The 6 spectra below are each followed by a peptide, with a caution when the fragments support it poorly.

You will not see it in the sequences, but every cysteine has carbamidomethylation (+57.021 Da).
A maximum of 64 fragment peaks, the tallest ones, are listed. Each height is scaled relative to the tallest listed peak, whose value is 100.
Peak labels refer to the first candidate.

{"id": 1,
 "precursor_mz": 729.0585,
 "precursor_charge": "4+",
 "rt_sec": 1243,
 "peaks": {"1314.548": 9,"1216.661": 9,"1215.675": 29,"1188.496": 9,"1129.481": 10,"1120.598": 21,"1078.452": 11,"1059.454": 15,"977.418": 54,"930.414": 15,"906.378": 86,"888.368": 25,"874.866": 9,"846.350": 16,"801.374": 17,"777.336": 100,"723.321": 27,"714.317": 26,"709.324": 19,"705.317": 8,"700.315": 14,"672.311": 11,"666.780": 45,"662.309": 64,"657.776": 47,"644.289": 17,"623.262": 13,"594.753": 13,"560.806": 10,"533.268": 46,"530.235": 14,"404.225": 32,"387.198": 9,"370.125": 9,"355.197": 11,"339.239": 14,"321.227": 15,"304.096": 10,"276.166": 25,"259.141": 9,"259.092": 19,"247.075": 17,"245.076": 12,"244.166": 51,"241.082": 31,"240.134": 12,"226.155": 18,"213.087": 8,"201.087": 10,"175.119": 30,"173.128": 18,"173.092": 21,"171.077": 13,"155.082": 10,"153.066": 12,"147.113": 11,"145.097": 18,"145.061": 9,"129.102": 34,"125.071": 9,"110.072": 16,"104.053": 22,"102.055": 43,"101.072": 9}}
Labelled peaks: 175.119: y1, 276.166: y2, 404.225: y3, 533.268: y4, 662.309: y5, 777.336: y6, 906.378: y7, 977.418: y8, 1078.452: y9, 801.374: b6, 930.414: b7, 1059.454: b8, 530.235: b8 2+, 1188.496: b9, 594.753: b9 2+, 623.262: b10 2+, 666.780: b11 2+, 723.321: b12 2+, 846.350: b14 2+, 874.866: b15 2+, 259.141: y2-NH3, 387.198: y3-NH3, 888.368: y7-H2O, 1314.548: b11-H2O, 657.776: b11-H2O 2+, 714.317: b12-H2O 2+, 145.061: internal GS, 145.097: internal TA-CO, 155.082: internal TA-H2O, 173.092: internal TA, 201.087: internal AE, 241.082: internal EE-H2O, 245.076: internal ED, 247.075: internal MN[Deamidated], 259.092: internal EE, 304.096: internal MN[Deamidated]G, 101.072: imm. Q, 102.055: imm. E, 104.053: imm. M
Peptide call: KREEEEEEEGSIMN[Deamidated]GSTAEDEEQTR
Confidence: confident
Also possible: none in contention

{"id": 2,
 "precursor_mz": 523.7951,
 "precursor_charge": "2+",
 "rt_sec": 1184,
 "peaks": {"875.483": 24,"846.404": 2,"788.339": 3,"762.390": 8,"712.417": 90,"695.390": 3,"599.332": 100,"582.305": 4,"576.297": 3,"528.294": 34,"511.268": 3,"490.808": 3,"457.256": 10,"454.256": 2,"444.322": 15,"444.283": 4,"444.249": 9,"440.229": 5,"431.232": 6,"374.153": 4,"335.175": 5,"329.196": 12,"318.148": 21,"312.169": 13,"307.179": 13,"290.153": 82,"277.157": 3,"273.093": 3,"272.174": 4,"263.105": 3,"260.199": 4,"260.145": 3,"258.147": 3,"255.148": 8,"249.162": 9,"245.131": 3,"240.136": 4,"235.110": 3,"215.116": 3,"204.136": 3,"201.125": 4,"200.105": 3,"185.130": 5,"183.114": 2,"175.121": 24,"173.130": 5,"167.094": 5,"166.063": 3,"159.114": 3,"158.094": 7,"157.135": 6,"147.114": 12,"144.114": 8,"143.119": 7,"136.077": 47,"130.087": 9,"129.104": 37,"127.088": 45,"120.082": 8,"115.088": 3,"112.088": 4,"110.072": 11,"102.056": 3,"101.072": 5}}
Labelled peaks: 175.121: y1, 272.174: y2, 329.196: y3, 457.256: y4, 528.294: y5, 599.332: y6, 712.417: y7, 875.483: y8, 335.175: b2, 158.094: y1-NH3, 255.148: y2-NH3, 312.169: y3-NH3, 440.229: y4-NH3, 511.268: y5-NH3, 582.305: y6-NH3, 695.390: y7-NH3, 318.148: b2-NH3, 431.232: b3-NH3, 144.114: a1, 307.179: a2, 157.135: internal IA-CO, 185.130: internal IA, 200.105: internal AQ, 249.162: internal YI-CO, 277.157: internal YI, 101.072: imm. Q, 112.088: imm. R-NH3, 136.077: imm. Y
Peptide call: [Carbamyl]-KYIAAQGPR
Confidence: probable
Also possible: none in contention

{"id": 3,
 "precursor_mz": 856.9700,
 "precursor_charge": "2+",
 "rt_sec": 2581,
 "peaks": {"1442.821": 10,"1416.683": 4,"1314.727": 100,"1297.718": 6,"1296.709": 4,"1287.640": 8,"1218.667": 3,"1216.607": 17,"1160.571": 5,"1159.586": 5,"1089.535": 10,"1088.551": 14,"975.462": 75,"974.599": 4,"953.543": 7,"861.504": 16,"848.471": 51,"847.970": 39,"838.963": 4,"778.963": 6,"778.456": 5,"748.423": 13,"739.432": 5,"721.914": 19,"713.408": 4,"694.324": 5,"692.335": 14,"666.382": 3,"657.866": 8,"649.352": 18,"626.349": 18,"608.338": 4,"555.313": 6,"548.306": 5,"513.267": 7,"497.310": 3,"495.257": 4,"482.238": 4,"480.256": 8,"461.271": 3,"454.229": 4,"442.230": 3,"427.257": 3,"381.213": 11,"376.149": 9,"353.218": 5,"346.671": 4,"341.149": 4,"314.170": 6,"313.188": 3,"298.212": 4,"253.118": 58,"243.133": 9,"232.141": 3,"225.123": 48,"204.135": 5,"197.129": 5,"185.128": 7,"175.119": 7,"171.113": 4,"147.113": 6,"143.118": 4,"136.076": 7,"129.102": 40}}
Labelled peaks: 147.113: y1, 461.271: y5, 548.306: y6, 649.352: y7, 748.423: y8, 861.504: y9, 1314.727: y13, 657.866: y13 2+, 1442.821: y14, 721.914: y14 2+, 778.456: y15 2+, 129.102: y1-H2O, 1296.709: y13-H2O, 713.408: y14-NH3 2+, 253.118: b2-H2O, 381.213: b3-H2O, 243.133: a2, 847.970: p-H2O 2+, 454.229: internal PENI, 666.382: internal PENILV, 778.963: y15 2+ 13C, 848.471: p-H2O 2+ 13C, 1297.718: y13-H2O 13C
Peptide call: [Acetyl]-DLKPENILVTSGGTVK
Confidence: probable
Also possible: none in contention
Looks chimeric with: ALLEAGALPNAPNSYGR [z=2] - 175.119: y1, 185.128: b2, 232.141: y2, 298.212: b3, 427.257: b4, 482.238: y4, 555.313: b6, 626.349: b7, 739.432: b8, 975.462: y9, 1088.551: y10, 1159.586: y11, 1216.607: y12, 1287.640: y13, 1416.683: y14

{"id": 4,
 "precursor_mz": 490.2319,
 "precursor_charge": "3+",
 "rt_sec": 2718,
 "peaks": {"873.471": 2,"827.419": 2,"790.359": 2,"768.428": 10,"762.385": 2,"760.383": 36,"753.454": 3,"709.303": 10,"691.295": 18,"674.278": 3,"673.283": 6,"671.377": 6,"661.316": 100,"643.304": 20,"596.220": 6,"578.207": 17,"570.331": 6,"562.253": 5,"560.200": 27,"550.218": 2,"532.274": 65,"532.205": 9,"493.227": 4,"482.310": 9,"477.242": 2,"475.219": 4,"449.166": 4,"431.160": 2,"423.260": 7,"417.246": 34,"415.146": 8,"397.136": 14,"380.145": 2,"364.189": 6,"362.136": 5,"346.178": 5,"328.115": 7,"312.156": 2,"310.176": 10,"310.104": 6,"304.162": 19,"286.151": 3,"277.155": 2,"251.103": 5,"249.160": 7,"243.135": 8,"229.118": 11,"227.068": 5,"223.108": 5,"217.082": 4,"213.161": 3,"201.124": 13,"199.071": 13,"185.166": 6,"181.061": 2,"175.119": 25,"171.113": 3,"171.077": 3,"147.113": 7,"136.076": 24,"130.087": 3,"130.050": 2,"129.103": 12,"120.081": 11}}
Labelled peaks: 175.119: y1, 304.162: y2, 417.246: y3, 532.274: y4, 661.316: y5, 760.383: y6, 873.471: y7, 217.082: b2, 596.220: b5, 709.303: b6, 286.151: y2-H2O, 643.304: y5-H2O, 199.071: b2-H2O, 328.115: b3-H2O, 415.146: b4-H2O, 578.207: b5-H2O, 691.295: b6-H2O, 790.359: b7-H2O, 185.166: internal LV-CO, 201.124: internal VE-CO, 213.161: internal LV, 223.108: internal SY-CO, 229.118: internal VE, 243.135: internal LE, 249.160: internal YL-CO, 251.103: internal SY, 277.155: internal YL, 346.178: internal SYL-H2O, 362.136: internal Q[Deamidated]SY-H2O, 364.189: internal SYL, 380.145: internal Q[Deamidated]SY, 493.227: internal Q[Deamidated]SYL, 136.076: imm. Y
Peptide call: ESQ[Deamidated]SYLVEDLER
Confidence: confident
Also possible: none in contention

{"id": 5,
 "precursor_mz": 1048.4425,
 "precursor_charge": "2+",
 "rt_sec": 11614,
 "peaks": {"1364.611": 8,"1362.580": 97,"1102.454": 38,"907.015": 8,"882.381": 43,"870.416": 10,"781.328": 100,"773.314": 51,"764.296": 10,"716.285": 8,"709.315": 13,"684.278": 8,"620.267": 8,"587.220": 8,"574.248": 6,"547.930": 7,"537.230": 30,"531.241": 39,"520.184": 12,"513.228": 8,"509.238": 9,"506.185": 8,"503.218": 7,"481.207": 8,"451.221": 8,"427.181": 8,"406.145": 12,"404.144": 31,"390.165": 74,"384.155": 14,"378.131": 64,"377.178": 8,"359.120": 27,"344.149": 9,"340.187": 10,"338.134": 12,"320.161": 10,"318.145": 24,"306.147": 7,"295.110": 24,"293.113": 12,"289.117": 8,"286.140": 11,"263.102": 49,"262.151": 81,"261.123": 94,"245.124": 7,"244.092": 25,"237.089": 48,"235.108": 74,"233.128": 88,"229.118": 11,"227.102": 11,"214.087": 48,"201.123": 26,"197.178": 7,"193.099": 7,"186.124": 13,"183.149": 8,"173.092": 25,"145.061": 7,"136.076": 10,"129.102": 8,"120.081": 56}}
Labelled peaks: 262.151: y2, 377.178: y3, 684.278: y5, 781.328: y6, 882.381: y7, 1102.454: y9, 1362.580: y11, 263.102: b2, 378.131: b3, 245.124: y2-NH3, 520.184: y4-NH3, 764.296: y6-NH3, 716.285: b7-H2O, 235.108: a2, 201.123: internal N[Deamidated]L-CO, 229.118: internal N[Deamidated]L, 233.128: internal PY-CO, 244.092: internal DGA, 261.123: internal PY, 286.140: internal LDG, 318.145: internal PYG, 384.155: internal YGY, 481.207: internal PYGY, 509.238: internal YTPF, 120.081: imm. F, 136.076: imm. Y
Peptide call: DFN[Deamidated]LDGAPYGYTPFCDSR
Confidence: possible
Also possible: DFDLDGAPYGYTPFCDSR (possible)
More than one peptide fits the precursor and some of the fragments.

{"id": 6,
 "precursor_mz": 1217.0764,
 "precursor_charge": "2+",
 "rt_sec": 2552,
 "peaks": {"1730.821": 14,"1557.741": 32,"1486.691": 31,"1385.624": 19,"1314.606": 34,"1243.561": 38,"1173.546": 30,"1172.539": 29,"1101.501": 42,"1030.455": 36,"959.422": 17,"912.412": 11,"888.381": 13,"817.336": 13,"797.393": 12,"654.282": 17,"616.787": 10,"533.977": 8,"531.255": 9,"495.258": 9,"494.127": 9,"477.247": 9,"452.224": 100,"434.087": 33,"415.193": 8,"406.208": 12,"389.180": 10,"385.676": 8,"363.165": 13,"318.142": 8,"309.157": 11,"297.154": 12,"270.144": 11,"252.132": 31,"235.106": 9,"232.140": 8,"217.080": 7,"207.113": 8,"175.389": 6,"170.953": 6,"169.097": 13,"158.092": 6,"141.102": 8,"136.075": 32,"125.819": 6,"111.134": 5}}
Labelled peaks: 232.140: y2, 452.224: y4, 654.282: y6, 817.336: y7, 888.381: y8, 959.422: y9, 1030.455: y10, 1101.501: y11, 1172.539: y12, 1243.561: y13, 1314.606: y14, 1385.624: y15, 1486.691: y16, 1557.741: y17, 235.106: b2, 363.165: b3, 531.255: b5, 158.092: y1-NH3, 207.113: a2, 141.102: internal PA-CO, 169.097: internal PA, 252.132: internal PAT-H2O, 270.144: internal PAT, 297.154: internal AQP, 136.075: imm. Y, 1173.546: y12 13C
Peptide call: YAQPATATAATAAAAAAAAYSDGYGR at M+1
Confidence: probable
Also possible: none in contention

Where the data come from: Sample species: Homo sapiens. Proteolytic enzyme: trypsin. Fragmentation by HCD.